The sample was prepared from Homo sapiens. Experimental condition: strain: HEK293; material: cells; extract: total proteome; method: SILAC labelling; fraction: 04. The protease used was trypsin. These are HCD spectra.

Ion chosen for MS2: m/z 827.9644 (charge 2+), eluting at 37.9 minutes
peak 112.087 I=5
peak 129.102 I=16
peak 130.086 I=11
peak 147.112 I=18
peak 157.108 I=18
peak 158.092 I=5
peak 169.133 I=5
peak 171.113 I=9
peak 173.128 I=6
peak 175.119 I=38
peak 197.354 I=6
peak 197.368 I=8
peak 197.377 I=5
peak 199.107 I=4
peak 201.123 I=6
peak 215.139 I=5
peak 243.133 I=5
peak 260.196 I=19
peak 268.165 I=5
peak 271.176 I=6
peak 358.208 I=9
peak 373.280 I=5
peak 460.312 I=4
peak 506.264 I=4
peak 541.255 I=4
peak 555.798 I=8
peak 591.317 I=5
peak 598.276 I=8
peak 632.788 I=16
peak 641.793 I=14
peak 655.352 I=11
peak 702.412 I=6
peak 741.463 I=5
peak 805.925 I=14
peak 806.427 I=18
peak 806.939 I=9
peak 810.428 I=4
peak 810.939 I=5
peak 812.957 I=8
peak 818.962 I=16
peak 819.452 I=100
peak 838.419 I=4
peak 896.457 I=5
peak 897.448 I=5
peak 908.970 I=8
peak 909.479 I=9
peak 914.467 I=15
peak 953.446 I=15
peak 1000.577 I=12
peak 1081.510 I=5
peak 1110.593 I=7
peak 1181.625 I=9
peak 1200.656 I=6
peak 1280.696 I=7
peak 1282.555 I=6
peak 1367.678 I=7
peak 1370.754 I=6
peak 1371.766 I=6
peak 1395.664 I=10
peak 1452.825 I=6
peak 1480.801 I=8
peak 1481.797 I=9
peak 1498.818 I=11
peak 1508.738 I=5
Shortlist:
1. RQGLAETASPVAVSLR, near certain, 99%
Backbone bonds with an ion: 10 of 15; Taxon: Homo sapiens; Observed mass: 1653.914 Da; Residues whose order the peaks leave open: G3-L4, A5-E6, T7-S9, S14-L15
Peak assignments:
- imm(R-NH3), 112.09
- y1-H2O, 157.11
- y1-NH3, 158.09
- internal-GL, 171.11
- internal-SL-CO, 173.13
- y1, 175.12
- internal-SL, 201.12
- internal-PVA, 268.17
- y2-NH3, 271.18
- y3-NH3, 358.21
- b10 2+, 506.26
- b11 2+, 555.80
- b12 2+, 591.32
- b6, 655.35
- y7, 741.46
- precursor-H2O 2+, 818.96
- precursor-NH3 2+, 819.45
- b9-H2O, 896.46
- b9-NH3, 897.45
- b9, 914.47
- y10, 1000.58
- b11, 1110.59
- b12, 1181.63
- y12, 1200.66
- b13, 1280.70
- y14, 1370.75
- y14 isotope, 1371.77
- b15, 1480.80
- y15-NH3, 1481.80
- y15, 1498.82